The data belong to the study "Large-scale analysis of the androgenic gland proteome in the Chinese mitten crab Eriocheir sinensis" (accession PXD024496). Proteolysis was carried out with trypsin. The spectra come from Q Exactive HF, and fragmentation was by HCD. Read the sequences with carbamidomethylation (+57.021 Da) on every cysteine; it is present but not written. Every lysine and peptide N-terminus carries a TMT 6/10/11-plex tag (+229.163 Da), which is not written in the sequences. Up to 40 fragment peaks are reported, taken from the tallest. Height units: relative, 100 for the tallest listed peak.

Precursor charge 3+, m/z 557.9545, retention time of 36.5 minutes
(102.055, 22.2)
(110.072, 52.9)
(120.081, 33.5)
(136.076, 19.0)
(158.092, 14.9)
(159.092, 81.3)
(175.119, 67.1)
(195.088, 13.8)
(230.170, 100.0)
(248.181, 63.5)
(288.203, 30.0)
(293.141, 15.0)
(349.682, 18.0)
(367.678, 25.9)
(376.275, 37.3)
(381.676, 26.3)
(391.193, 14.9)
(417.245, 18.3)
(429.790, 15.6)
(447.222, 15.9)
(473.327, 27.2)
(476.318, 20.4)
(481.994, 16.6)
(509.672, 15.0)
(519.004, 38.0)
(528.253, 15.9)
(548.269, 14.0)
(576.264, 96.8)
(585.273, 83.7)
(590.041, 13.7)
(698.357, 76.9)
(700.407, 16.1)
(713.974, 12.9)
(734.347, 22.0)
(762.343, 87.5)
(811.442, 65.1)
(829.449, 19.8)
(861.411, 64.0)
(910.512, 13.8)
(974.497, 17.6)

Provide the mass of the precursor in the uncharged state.
1670.842 Da, i.e. (m/z − 1.00728) × 3.

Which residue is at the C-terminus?
The residue is arginine (R).

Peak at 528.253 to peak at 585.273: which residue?
The spacing comes out at 57.020. That corresponds to glycine (G), residue mass 57.021.

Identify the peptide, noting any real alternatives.
1) GCEWVILGHSER	near certain, 99%

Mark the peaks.
102.055 Imm-E; 110.072 Imm-H; 158.092 y(1)-NH3; 159.092 Imm-W; 175.119 y(1); 195.088 internal GH; 230.170 whole tag; 293.141 y(5)^2; 349.682 y(6)^2; 391.193 y(3); 447.222 b(2); 528.253 y(4); 548.269 a(3); 576.264 b(3); 585.273 y(5); 698.357 y(6); 734.347 a(4); 762.343 b(4); 811.442 y(7); 861.411 b(5); 910.512 y(8); 974.497 b(6)

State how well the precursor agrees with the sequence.
The calculated m/z comes out at 557.9540, for an error of +0.9 ppm.

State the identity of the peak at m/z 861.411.
m/z 861.411 represents b(5), namely the first 5 residues (GCEWV), charge 1+.